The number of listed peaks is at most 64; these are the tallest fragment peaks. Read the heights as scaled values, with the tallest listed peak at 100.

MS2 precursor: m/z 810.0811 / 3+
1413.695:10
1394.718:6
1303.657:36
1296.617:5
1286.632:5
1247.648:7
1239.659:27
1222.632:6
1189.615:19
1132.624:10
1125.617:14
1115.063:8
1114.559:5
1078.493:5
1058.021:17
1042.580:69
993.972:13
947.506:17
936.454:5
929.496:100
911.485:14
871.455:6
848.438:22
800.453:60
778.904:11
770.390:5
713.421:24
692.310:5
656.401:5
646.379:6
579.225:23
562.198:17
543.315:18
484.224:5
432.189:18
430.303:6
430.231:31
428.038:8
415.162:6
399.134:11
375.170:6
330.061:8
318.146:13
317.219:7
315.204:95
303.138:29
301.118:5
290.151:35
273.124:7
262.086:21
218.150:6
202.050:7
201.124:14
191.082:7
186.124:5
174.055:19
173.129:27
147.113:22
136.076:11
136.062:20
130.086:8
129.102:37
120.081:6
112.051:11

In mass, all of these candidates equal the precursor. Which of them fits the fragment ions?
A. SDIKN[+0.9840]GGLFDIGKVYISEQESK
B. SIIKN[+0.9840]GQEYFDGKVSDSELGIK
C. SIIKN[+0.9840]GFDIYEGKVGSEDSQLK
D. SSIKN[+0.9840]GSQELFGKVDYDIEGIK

Which one? B, SIIKN[+0.9840]GQEYFDGKVSDSELGIK. For the b and y ions, the match counts are 1 for A, 16 for B, 6 for C and 2 for D.

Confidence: 99%
Marked peaks:
120.081: Imm-F
129.102: y1-H2O
130.086: y1-NH3
136.076: Imm-Y
147.113: y1
173.129: a2
201.124: b2
301.118: int(N[+0.9840]GQ)
315.204: int(KVS)
317.219: y3
430.231: int(KVSD)
430.303: y4
646.379: y6
770.390: y14-H2O 2+
848.438: y8
871.455: b8
929.496: y9-H2O
936.454: y17 2+
947.506: y9
993.972: y18 2+
1058.021: y19 2+
1114.559: y20 2+
1115.063: y20 2+ iso1
1132.624: y11
1247.648: y12
1296.617: b11
1394.718: y13